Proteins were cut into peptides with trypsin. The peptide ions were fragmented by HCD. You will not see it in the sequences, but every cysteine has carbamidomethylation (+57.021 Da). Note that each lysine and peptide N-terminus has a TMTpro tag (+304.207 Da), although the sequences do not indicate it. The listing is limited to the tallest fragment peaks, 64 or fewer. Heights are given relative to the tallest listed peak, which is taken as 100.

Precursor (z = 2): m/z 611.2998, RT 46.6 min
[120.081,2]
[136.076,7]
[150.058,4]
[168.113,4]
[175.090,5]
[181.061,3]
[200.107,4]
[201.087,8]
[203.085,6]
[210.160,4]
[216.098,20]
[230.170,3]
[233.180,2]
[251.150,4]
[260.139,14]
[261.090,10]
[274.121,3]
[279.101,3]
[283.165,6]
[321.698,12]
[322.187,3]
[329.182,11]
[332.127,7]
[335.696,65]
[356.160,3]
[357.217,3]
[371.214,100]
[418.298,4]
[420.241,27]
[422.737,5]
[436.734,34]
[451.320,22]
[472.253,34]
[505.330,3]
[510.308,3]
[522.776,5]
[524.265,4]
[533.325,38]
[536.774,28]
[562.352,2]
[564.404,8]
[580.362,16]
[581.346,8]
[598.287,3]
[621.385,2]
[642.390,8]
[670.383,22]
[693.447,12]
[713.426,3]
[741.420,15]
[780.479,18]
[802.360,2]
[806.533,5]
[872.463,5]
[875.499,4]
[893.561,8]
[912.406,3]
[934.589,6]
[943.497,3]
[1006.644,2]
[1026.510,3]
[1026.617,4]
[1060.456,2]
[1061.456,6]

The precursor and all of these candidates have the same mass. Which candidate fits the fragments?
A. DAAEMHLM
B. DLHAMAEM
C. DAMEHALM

B fits best.

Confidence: confident, 99%
Peak annotations: 371.214 [b4++], 533.325 [b2+], 436.734 [b5++], 472.253 [b6++], 536.774 [b7++], 420.241 [b1+], 670.383 [b3+], 741.420 [b4+], 261.090 [y2-H2O+], 201.087 [internal AE], 642.390 [a3+], 332.127 [y3-H2O+], 203.085 [internal AM], 872.463 [b5+], 175.090 [internal AM-CO], 150.058 [y1+], 251.150 [internal LH], 322.187 [internal LHA], 274.121 [internal AMA], 505.330 [a2+], 943.497 [b6+], 713.426 [a4+], 279.101 [y2+], 802.360 [y7+]